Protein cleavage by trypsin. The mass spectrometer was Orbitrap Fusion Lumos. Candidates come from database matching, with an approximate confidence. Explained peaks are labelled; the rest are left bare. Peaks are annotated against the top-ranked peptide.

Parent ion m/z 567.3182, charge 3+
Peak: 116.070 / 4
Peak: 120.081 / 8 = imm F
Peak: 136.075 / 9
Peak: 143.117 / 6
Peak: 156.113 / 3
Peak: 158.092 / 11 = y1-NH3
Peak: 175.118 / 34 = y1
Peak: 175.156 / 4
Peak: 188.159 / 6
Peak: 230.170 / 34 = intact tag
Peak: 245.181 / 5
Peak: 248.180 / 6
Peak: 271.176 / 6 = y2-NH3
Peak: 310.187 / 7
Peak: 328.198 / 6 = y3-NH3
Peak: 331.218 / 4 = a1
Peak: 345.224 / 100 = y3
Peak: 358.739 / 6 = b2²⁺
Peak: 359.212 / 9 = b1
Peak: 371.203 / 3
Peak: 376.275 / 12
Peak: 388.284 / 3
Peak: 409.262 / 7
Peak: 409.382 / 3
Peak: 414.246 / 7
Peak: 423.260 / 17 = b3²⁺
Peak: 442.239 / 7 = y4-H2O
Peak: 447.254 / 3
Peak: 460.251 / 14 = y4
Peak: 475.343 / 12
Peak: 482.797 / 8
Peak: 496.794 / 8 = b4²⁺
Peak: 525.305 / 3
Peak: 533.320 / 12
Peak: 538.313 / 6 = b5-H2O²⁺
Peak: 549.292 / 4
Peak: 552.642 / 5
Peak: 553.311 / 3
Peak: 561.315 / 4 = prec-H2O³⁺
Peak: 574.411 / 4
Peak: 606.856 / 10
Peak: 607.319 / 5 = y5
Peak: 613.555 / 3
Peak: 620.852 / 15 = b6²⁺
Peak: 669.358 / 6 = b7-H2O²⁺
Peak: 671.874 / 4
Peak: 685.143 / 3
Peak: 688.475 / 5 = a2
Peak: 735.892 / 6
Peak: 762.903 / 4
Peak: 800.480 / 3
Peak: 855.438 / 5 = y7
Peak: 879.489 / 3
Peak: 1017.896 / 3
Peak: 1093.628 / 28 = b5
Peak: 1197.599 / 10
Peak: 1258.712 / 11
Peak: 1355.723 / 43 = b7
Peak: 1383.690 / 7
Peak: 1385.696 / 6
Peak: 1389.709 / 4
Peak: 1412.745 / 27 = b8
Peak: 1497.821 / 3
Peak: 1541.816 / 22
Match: (+229.16)-EK(+229.16)EFTFN(+0.98)GIR
Confidence: 0.99
Theoretical neutral mass: 1698.9347 Da | Precursor error: -1.1 ppm | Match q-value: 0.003